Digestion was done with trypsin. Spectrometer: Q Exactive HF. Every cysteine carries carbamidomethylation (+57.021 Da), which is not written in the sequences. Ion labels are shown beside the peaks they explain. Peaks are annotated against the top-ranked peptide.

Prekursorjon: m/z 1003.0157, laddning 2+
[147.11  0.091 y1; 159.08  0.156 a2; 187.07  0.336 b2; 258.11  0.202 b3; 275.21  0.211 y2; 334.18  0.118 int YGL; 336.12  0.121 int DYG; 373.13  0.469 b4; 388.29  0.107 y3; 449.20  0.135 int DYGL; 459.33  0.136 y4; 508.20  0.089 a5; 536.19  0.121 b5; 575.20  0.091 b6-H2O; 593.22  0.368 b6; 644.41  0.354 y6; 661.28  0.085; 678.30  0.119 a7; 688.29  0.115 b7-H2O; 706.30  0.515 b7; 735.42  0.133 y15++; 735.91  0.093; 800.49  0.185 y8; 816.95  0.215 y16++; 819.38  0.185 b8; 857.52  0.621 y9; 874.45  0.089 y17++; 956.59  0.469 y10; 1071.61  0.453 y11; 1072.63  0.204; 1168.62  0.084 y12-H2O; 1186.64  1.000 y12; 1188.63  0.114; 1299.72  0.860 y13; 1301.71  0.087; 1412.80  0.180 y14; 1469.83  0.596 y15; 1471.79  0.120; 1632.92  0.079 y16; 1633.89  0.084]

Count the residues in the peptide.
Residue count: 20.

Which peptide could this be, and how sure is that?
DAADYGLIDDVGGVGQAIKK
Chance of being right: 99%
Next best: n/a

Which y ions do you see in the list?
y1, y2, y3, y4, y6, y8, y9, y10, y11, y12, y13, y14, y15, y16 and y17.

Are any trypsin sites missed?
Missed sites: 1, after K19.

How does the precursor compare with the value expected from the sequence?
Expected m/z 1003.0155; deviation +0.2 ppm.

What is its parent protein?
TepA (BATR1942_06200, A0ABM5LWH2), residues 209 to 228.